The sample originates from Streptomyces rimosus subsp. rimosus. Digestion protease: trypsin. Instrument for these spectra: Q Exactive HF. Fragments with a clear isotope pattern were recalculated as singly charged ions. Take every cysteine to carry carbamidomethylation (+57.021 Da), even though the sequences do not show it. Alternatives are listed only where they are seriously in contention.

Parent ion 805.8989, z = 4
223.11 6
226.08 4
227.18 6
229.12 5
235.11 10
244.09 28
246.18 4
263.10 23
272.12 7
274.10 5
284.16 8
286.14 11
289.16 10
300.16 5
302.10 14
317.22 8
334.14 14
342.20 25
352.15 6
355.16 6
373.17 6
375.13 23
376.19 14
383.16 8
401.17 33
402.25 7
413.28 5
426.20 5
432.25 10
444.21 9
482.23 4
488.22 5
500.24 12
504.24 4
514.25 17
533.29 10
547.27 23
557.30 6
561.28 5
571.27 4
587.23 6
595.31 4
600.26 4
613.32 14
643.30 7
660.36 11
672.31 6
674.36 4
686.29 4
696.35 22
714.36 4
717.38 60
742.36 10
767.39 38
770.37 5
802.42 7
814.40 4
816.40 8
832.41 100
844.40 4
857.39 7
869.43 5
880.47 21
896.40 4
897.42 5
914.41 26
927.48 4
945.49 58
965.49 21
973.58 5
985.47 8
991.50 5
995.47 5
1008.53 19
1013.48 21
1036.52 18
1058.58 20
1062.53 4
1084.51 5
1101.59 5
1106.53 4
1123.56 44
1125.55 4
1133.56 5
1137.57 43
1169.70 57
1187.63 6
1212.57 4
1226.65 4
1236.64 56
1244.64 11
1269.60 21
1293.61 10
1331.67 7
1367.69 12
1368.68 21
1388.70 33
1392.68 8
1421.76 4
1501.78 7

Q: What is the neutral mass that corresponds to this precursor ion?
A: Evaluating 4 × (m/z − 1.00728) gives 3219.566 Da.

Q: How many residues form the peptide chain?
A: 32 residues in total.

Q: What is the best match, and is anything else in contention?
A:
  VDGEVLEDGVAQGVSYTIGSGELLDGIDDAVK 0.99

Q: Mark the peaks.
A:
832.41 → y8
717.38 → y7
945.49 → y9
1388.70 → y14
401.17 → b4
914.41 → b9
342.20 → int(EVL)
547.27 → y5
1368.68 → b14
1269.60 → b13
1013.48 → b10
1058.58 → y10
334.14 → int(SYT-H2O)
302.10 → int(DGE)
613.32 → b6
500.24 → b5
1244.64 → y12
286.14 → int(GEV)
660.36 → y6
432.25 → y4
742.36 → b7
383.16 → b4-H2O
317.22 → y3
1331.67 → y13
857.39 → b8
1501.78 → y15
272.12 → b3
373.17 → a4
352.15 → int(SYT)
227.18 → int(LL)
1187.63 → y11
1084.51 → b11
995.47 → b10-H2O
229.12 → int(EV)
274.10 → int(SGE)
300.16 → int(GEL)
595.31 → b6-H2O
1212.57 → b12
482.23 → b5-H2O
246.18 → y2
896.40 → b9-H2O
814.40 → y8-H2O
927.48 → y9-H2O

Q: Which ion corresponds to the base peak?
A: The peak at m/z 832.41 belongs to y8, i.e. the last 8 residues (DGIDDAVK), charge 1+.

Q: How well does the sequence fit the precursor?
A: theoretical_mz=805.8990; error=-0.2 ppm.

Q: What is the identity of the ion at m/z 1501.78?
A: What appears at m/z 1501.78 is y15, namely the last 15 residues (IGSGELLDGIDDAVK), charge 1+.

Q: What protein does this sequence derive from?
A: Trigger factor (tig, A0ABY3ZBJ6), residues 173 to 204.